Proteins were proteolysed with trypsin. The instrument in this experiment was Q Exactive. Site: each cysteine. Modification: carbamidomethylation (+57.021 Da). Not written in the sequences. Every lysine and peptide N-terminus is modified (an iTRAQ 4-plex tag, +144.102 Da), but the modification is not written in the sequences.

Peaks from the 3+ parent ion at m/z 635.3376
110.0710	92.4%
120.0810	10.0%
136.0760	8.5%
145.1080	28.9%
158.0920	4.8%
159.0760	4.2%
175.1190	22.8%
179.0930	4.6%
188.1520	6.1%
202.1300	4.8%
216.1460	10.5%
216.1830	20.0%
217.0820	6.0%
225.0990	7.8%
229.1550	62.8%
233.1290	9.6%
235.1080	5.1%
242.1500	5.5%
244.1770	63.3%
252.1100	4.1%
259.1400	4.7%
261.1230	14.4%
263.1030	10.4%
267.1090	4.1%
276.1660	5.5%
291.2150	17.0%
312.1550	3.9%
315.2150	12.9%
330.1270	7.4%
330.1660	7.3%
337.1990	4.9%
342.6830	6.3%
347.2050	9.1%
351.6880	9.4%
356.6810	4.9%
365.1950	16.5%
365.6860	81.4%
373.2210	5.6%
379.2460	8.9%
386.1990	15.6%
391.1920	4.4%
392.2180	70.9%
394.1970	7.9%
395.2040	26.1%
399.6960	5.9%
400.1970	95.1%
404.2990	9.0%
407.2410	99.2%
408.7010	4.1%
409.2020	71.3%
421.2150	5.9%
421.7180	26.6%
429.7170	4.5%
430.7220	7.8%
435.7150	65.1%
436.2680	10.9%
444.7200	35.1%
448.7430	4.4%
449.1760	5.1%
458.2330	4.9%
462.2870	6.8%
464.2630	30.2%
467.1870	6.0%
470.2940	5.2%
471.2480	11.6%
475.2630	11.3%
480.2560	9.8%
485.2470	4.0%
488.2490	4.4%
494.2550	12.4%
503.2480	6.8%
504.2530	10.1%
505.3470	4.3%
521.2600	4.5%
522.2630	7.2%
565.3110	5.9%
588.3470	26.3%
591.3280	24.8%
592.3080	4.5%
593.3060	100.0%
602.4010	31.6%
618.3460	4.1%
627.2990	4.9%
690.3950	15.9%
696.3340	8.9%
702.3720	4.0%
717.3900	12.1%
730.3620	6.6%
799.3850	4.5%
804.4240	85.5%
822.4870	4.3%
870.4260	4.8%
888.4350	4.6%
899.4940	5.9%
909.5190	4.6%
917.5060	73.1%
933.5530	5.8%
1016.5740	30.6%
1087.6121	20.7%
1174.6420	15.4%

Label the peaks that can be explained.
ion	m/z
imm. H	110.0710
imm. Y	136.0760
tag ion	145.1080
y1-NH3	158.0920
internal SA	159.0760
y1	175.1190
b1	202.1300
internal SE	217.0820
internal HS	225.0990
internal LQ	242.1500
y2-NH3	259.1400
internal EH	267.1090
y2	276.1660
internal LSE-H2O	312.1550
internal LSE	330.1660
a2	337.1990
y3	347.2050
b5-H2O²⁺	356.6810
b2	365.1950
b5²⁺	365.6860
y7-NH3²⁺	394.1970
internal HSAV	395.2040
b6-H2O²⁺	400.1970
b6²⁺	409.2020
b7-H2O²⁺	435.7150
a3	436.2680
b7²⁺	444.7200
y4-NH3	458.2330
b3	464.2630
y4	475.2630
b8-H2O²⁺	485.2470
b8²⁺	494.2550
a4	565.3110
y5	588.3470
b4	593.3060
a5	702.3720
y6	717.3900
b5	730.3620
b6-H2O	799.3850
y7	804.4240
b7-H2O	870.4260
b7	888.4350
y8-H2O	899.4940
y8	917.5060
y9	1016.5740
y10	1087.6121
y11	1174.6420

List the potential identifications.
GYVEHSAVLSELQATR [almost certain]

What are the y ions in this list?
y1, y2, y3, y4, y5, y6, y7, y8, y9, y10 and y11.

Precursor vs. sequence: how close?
The calculated m/z equals 635.3380; accordingly, the error equals -0.6 ppm.